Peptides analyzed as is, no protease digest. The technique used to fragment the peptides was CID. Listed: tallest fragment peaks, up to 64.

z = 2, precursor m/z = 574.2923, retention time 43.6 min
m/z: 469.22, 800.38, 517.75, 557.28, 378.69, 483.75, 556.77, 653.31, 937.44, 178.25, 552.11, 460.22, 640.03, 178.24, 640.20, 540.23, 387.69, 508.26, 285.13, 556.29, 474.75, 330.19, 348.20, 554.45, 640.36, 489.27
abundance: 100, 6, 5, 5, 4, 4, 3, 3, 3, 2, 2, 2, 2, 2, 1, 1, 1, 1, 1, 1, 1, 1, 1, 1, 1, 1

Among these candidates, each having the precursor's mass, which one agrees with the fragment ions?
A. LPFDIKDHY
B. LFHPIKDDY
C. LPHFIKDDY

The peptide is LPHFIKDDY (C). Per candidate, the matched b and y ions number 4 for A, 4 for B and 8 for C.

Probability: 0.99
Interpreted peaks: internal HF 285.13; b(3)-H2O 330.19; b(3) 348.20; y(7)-H2O++ 460.22; y(7)++ 469.22; b(8)-H2O++ 474.75; b(8)++ 483.75; y(8)++ 517.75; y(4) 540.23; y(5) 653.31; y(6) 800.38; y(7) 937.44